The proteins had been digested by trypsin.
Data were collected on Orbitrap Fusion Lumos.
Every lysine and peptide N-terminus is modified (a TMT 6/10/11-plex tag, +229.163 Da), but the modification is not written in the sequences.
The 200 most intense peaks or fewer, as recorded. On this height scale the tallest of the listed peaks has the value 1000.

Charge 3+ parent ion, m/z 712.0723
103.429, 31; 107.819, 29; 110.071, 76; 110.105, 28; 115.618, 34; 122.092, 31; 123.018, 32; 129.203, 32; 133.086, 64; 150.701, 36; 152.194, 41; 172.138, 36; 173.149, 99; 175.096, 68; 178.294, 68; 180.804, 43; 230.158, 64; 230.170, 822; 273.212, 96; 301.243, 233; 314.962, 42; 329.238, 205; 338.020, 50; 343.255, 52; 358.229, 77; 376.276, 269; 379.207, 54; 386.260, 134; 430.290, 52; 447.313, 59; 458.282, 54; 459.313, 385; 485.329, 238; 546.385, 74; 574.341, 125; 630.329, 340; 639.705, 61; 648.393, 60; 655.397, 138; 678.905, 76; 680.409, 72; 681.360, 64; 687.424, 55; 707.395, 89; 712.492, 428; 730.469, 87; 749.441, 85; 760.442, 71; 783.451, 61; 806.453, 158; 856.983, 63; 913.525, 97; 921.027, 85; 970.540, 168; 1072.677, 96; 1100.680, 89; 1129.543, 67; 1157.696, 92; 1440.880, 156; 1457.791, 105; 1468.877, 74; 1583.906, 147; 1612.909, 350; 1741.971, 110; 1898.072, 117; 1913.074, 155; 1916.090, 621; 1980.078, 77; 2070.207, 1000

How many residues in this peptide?
13 residues long.

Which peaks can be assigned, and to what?
m/z 230.170: intact tag
m/z 301.243: a1
m/z 329.238: b1
m/z 376.276: y1
m/z 430.290: a2
m/z 458.282: b2
m/z 459.313: y2-CH4SO
m/z 574.341: y3-CH4SO
m/z 630.329: b4
m/z 687.424: y4-CH4SO
m/z 806.453: b11++
m/z 913.525: y6-CH4SO
m/z 970.540: y7-CH4SO
m/z 1072.677: a6
m/z 1100.680: b6
m/z 1157.696: b7
m/z 1440.880: y9-CH4SO
m/z 1741.971: y12-CH4SO

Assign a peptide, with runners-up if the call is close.
VEGDLKGPEIDM(ox)K (confident)

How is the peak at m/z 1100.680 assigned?
m/z 1100.680 is labelled b6, which refers to the first 6 residues (VEGDLK), charge 1+.

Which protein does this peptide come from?
AHNAK nucleoprotein (AHNAK, A0A8C0MJ24), residues 1596 to 1608 (not unique: other genes encoding it, 2).

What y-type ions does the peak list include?
y1.